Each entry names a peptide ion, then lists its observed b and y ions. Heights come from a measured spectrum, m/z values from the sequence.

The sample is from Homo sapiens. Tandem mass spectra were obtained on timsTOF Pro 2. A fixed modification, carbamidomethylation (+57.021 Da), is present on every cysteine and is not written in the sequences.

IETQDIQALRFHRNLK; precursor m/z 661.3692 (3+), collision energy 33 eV
    m/z 243.134, intensità 373 "b2"
    m/z 374.240, intensità 219 "y3"
    m/z 485.788, intensità 263 "y7++"
    m/z 530.341, intensità 158 "y4"
    m/z 577.849, intensità 429 "y9++"
    m/z 587.267, intensità 433 "b5"
    m/z 641.878, intensità 105 "y10++"
    m/z 667.400, intensità 117 "y5"
    m/z 698.420, intensità 514 "y11++"
    m/z 755.934, intensità 1000 "y12++"
    m/z 814.468, intensità 231 "y6"
    m/z 819.963, intensità 300 "y13++"
    m/z 861.955, intensità 546 "b14++"
    m/z 870.487, intensità 591 "y14++"
    m/z 935.008, intensità 591 "y15++"
    m/z 1012.531, intensità 490 "b9"

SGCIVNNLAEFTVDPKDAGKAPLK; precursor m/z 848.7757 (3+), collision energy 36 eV
    m/z 305.091, intensità 699 "b3"
    m/z 418.175, intensità 521 "b4"
    m/z 512.811, intensità 1000 "y10++"
    m/z 517.244, intensità 675 "b5"
    m/z 799.467, intensità 503 "y8"
    m/z 843.957, intensità 491 "y16++"
    m/z 900.499, intensità 632 "y17++"
    m/z 957.520, intensità 601 "y18++"
    m/z 1014.542, intensità 724 "y19++"
    m/z 1024.615, intensità 55 "y10"
    m/z 1064.076, intensità 528 "y20++"
    m/z 1120.618, intensità 528 "y21++"
    m/z 1139.642, intensità 472 "y11"
    m/z 1339.758, intensità 503 "y13"

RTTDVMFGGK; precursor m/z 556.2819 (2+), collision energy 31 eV
    m/z 204.134, intensità 411 "y2"
    m/z 261.156, intensità 389 "y3"
    m/z 408.224, intensità 44 "y4"
    m/z 474.231, intensità 1000 "b4"
    m/z 539.265, intensità 437 "y5"
    m/z 573.299, intensità 452 "b5"
    m/z 638.333, intensità 515 "y6"
    m/z 704.340, intensità 559 "b6"
    m/z 753.360, intensità 352 "y7"
    m/z 851.408, intensità 418 "b7"
    m/z 854.408, intensità 204 "y8"
    m/z 908.429, intensità 578 "b8"
    m/z 955.455, intensità 189 "y9"
    m/z 965.451, intensità 207 "b9"

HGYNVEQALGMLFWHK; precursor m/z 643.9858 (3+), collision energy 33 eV
    m/z 284.172, intensità 183 "y2"
    m/z 350.656, intensità 317 "b6++"
    m/z 358.151, intensità 193 "b3"
    m/z 414.685, intensità 254 "b7++"
    m/z 431.226, intensità 171 "y6++"
    m/z 450.204, intensità 246 "b8++"
    m/z 459.736, intensità 268 "y7++"
    m/z 470.251, intensità 166 "y3"
    m/z 472.194, intensità 253 "b4"
    m/z 506.746, intensità 253 "b9++"
    m/z 516.278, intensità 134 "y8++"
    m/z 535.257, intensità 186 "b10++"
    m/z 551.797, intensità 253 "y9++"
    m/z 571.262, intensità 233 "b5"
    m/z 600.777, intensità 260 "b11++"
    m/z 615.826, intensità 103 "y10++"
    m/z 617.319, intensità 324 "y4"
    m/z 700.305, intensità 458 "b6"
    m/z 730.404, intensità 254 "y5"
    m/z 828.363, intensità 1000 "b7"
    m/z 861.444, intensità 333 "y6"
    m/z 899.401, intensità 530 "b8"
    m/z 918.465, intensità 348 "y7"
    m/z 1012.485, intensità 129 "b9"
    m/z 1031.550, intensità 258 "y8"
    m/z 1069.506, intensità 124 "b10"
    m/z 1102.587, intensità 226 "y9"
    m/z 1200.547, intensità 169 "b11"
    m/z 1230.645, intensità 172 "y10"
    m/z 1313.631, intensità 38 "b12"

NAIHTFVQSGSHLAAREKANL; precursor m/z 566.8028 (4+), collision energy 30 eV
    m/z 246.145, intensità 136 "y2"
    m/z 299.171, intensità 132 "b3"
    m/z 392.211, intensità 296 "b7++"
    m/z 401.233, intensità 166 "y7++"
    m/z 436.230, intensità 155 "b4"
    m/z 445.277, intensità 123 "y4"
    m/z 456.240, intensità 177 "b8++"
    m/z 493.293, intensità 264 "y9++"
    m/z 528.267, intensità 187 "b10++"
    m/z 537.278, intensità 317 "b5"
    m/z 561.823, intensità 238 "y10++"
    m/z 574.320, intensità 149 "y5"
    m/z 605.339, intensità 243 "y11++"
    m/z 633.849, intensità 721 "y12++"
    m/z 640.313, intensità 104 "b12++"
    m/z 677.365, intensità 1000 "y13++"
    m/z 684.346, intensità 427 "b6"
    m/z 696.855, intensità 240 "b13++"
    m/z 730.421, intensità 198 "y6"
    m/z 732.373, intensità 170 "b14++"
    m/z 741.395, intensità 191 "y14++"
    m/z 783.415, intensità 377 "b7"
    m/z 790.929, intensità 185 "y15++"
    m/z 801.458, intensità 170 "y7"
    m/z 864.463, intensità 162 "y16++"
    m/z 872.495, intensità 66 "y8"
    m/z 911.473, intensità 164 "b8"
    m/z 914.987, intensità 224 "y17++"
    m/z 983.516, intensità 266 "y18++"
    m/z 985.579, intensità 215 "y9"
    m/z 1122.638, intensità 43 "y10"

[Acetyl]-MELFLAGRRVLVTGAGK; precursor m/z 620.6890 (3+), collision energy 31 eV
    m/z 275.171, intensità 848 "y3"
    m/z 303.101, intensità 543 "b2"
    m/z 416.185, intensità 114 "b3"
    m/z 558.803, intensità 592 "b9++"
    m/z 563.253, intensità 326 "b4"
    m/z 592.865, intensità 750 "y12++"
    m/z 645.393, intensità 473 "y7"
    m/z 649.407, intensità 674 "y13++"
    m/z 664.879, intensità 533 "b11++"
    m/z 676.337, intensità 266 "b5"
    m/z 722.941, intensità 603 "y14++"
    m/z 744.461, intensità 136 "y8"
    m/z 764.937, intensità 625 "b13++"
    m/z 779.483, intensità 516 "y15++"
    m/z 793.448, intensità 500 "b14++"
    m/z 828.966, intensità 380 "b15++"
    m/z 844.004, intensità 353 "y16++"
    m/z 857.477, intensità 1000 "b16++"

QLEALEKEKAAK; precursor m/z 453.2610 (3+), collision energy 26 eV
    m/z 218.150, intensità 476 "y2"
    m/z 289.187, intensità 676 "y3"
    m/z 402.235, intensità 368 "y7++"
    m/z 417.282, intensità 132 "y4"
    m/z 458.777, intensità 495 "y8++"
    m/z 494.295, intensità 809 "y9++"
    m/z 546.325, intensità 490 "y5"
    m/z 555.314, intensità 912 "b5"
    m/z 558.817, intensità 1000 "y10++"
    m/z 606.335, intensità 196 "b11++"
    m/z 615.359, intensità 539 "y11++"
    m/z 674.420, intensità 466 "y6"
    m/z 803.462, intensità 382 "y7"
    m/z 916.546, intensità 422 "y8"
    m/z 941.494, intensità 446 "b8"

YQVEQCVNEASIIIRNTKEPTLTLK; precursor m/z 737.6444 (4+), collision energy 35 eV
    m/z 292.129, intensità 432 "b2"
    m/z 336.718, intensità 424 "y6++"
    m/z 361.245, intensità 214 "y3"
    m/z 391.198, intensità 498 "b3"
    m/z 520.240, intensità 288 "b4"
    m/z 575.376, intensità 401 "y5"
    m/z 648.299, intensità 323 "b5"
    m/z 672.429, intensità 568 "y6"
    m/z 707.425, intensità 817 "y12++"
    m/z 763.967, intensità 829 "y13++"
    m/z 801.472, intensità 296 "y7"
    m/z 808.329, intensità 451 "b6"
    m/z 820.509, intensità 339 "y14++"
    m/z 864.025, intensità 977 "y15++"
    m/z 899.543, intensità 323 "y16++"
    m/z 907.398, intensità 311 "b7"
    m/z 929.567, intensità 39 "y8"
    m/z 964.065, intensità 486 "y17++"
    m/z 1021.086, intensità 1000 "y18++"
    m/z 1021.441, intensità 436 "b8"
    m/z 1070.620, intensità 339 "y19++"
    m/z 1074.049, intensità 230 "b18++"
    m/z 1150.483, intensità 175 "b9"
    m/z 1150.636, intensità 241 "y20++"
    m/z 1214.665, intensità 261 "y21++"
    m/z 1221.521, intensità 292 "b10"

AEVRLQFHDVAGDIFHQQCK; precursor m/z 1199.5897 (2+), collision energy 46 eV
    m/z 700.320, intensità 1000 "y5"
    m/z 847.388, intensità 773 "y6"
    m/z 960.472, intensità 464 "y7"
    m/z 1096.553, intensità 309 "b9"
    m/z 1203.557, intensità 1000 "y10"

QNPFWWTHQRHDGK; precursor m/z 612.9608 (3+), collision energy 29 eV
    m/z 243.109, intensità 251 "b2"
    m/z 319.161, intensità 212 "y3"
    m/z 439.223, intensità 189 "y7++"
    m/z 489.747, intensità 193 "y8++"
    m/z 582.786, intensità 237 "y9++"
    m/z 612.321, intensità 60 "y5"
    m/z 613.281, intensità 372 "b9++"
    m/z 675.826, intensità 447 "y10++"
    m/z 740.380, intensità 235 "y6"
    m/z 749.360, intensità 385 "y11++"
    m/z 797.887, intensità 1000 "y12++"
    m/z 817.374, intensità 154 "b12++"
    m/z 854.908, intensità 218 "y13++"
    m/z 877.439, intensità 212 "y7"
    m/z 978.486, intensità 179 "y8"
    m/z 1164.566, intensità 21 "y9"

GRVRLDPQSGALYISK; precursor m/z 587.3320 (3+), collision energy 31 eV
    m/z 234.145, intensità 437 "y2"
    m/z 347.229, intensità 196 "y3"
    m/z 349.209, intensità 1000 "b6++"
    m/z 397.735, intensità 156 "b7++"
    m/z 510.292, intensità 199 "y4"
    m/z 569.310, intensità 327 "b11++"
    m/z 589.806, intensità 217 "y11++"
    m/z 623.376, intensità 211 "y5"
    m/z 625.852, intensità 349 "b12++"
    m/z 697.410, intensità 223 "b6"
    m/z 707.383, intensità 248 "b13++"
    m/z 751.435, intensità 361 "y7"
    m/z 763.926, intensità 388 "b14++"
    m/z 807.442, intensità 284 "b15++"
    m/z 838.467, intensità 293 "y8"
    m/z 1063.578, intensità 370 "y10"
    m/z 1066.575, intensità 312 "b10"
    m/z 1178.605, intensità 174 "y11"

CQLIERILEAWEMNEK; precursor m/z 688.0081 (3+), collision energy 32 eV
    m/z 289.096, intensità 309 "b2"
    m/z 390.198, intensità 247 "y3"
    m/z 402.181, intensità 811 "b3"
    m/z 418.684, intensità 448 "y6++"
    m/z 454.203, intensità 403 "y7++"
    m/z 457.250, intensità 576 "b7++"
    m/z 513.792, intensità 350 "b8++"
    m/z 515.265, intensità 300 "b4"
    m/z 521.239, intensità 457 "y4"
    m/z 578.313, intensità 1000 "b9++"
    m/z 613.832, intensità 416 "b10++"
    m/z 650.281, intensità 527 "y5"
    m/z 709.858, intensità 243 "y11++"
    m/z 774.380, intensità 551 "y12++"
    m/z 800.408, intensità 288 "b6"
    m/z 830.922, intensità 309 "y13++"
    m/z 836.361, intensità 432 "y6"
    m/z 887.464, intensità 568 "y14++"
    m/z 907.398, intensità 375 "y7"
    m/z 913.492, intensità 556 "b7"
    m/z 951.493, intensità 288 "y15++"
    m/z 1026.576, intensità 45 "b8"
    m/z 1036.440, intensità 226 "y8"
    m/z 1149.525, intensità 49 "y9"
    m/z 1155.619, intensità 284 "b9"
    m/z 1226.656, intensità 222 "b10"

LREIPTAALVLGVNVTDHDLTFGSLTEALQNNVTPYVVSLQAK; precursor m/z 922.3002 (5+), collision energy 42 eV
    m/z 346.208, intensità 492 "y3"
    m/z 502.792, intensità 497 "y9++"
    m/z 553.316, intensità 845 "y10++"
    m/z 589.369, intensità 934 "b11++"
    m/z 645.393, intensità 503 "y6"
    m/z 710.420, intensità 696 "b6"
    m/z 744.461, intensità 514 "y7"
    m/z 837.465, intensità 332 "y15++"
    m/z 852.494, intensità 690 "b8"
    m/z 872.983, intensità 77 "y16++"
    m/z 907.525, intensità 735 "y8"
    m/z 950.536, intensità 575 "b18++"
    m/z 965.578, intensità 304 "b9"
    m/z 988.028, intensità 702 "y18++"
    m/z 1004.578, intensità 398 "y9"
    m/z 1064.592, intensità 1000 "b20++"
    m/z 1105.625, intensità 287 "y10"
    m/z 1115.115, intensità 923 "b21++"
    m/z 1116.597, intensità 321 "y21++"
    m/z 1317.219, intensità 304 "b25++"
    m/z 1432.779, intensità 508 "y13"
    m/z 1467.782, intensità 735 "b28++"